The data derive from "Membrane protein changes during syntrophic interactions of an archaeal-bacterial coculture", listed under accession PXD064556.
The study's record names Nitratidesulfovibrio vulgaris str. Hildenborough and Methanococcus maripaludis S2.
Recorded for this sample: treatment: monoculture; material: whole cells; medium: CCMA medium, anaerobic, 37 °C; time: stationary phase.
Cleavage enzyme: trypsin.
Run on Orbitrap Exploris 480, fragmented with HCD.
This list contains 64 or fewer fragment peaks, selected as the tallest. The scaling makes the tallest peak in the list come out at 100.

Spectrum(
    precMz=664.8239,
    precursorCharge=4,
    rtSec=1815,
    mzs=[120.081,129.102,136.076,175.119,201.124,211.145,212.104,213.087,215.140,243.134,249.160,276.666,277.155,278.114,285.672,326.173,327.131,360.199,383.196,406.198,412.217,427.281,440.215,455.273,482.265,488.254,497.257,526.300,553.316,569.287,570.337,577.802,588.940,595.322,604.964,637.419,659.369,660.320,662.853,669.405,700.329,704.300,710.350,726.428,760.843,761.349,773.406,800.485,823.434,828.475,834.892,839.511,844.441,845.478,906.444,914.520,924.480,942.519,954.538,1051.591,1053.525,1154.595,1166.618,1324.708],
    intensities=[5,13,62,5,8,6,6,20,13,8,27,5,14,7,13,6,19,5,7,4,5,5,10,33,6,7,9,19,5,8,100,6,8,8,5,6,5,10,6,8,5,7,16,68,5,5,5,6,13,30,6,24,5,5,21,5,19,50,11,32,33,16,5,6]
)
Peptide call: ELYPNDIPYDEKSTFALYANHR
Conf.: 90%
Modifications: none
Formula: C121H174N30O38
Monoisotopic mass: 2655.2605 Da
Precursor error: +2.2 ppm
Share of listed intensity explained: 18%
Bond coverage: 8 of 21
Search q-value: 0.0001
From protein: 3,4-dihydroxy-2-butanone 4-phosphate synthase (ribB, Q6M0T5)
Protein's organism: Methanococcus maripaludis
Order taken from the database: E1-L2, P4-I7, P8-F15, A19-H21
Peak identities: y1 = 175.12, y4 = 497.26, y5 = 660.32, y6 = 773.41, y7 = 844.44, y15++ = 906.44, b2 = 243.13, b3 = 406.20, y12-NH3++ = 710.35, a2 = 215.14, Imm-F = 120.08, Imm-Y = 136.08
Likely interfering peptide: RQGIPLYNPDIGVPLGQR/3 at m/z 665.04, with y3 = 360.20, b4 = 455.27, y5 = 570.34, y6 = 669.41, y7 = 726.43, b7 = 828.48, y8 = 839.51, b8 = 942.52, y9 = 954.54, y10 = 1051.59, b10 = 1154.60, b12 = 1324.71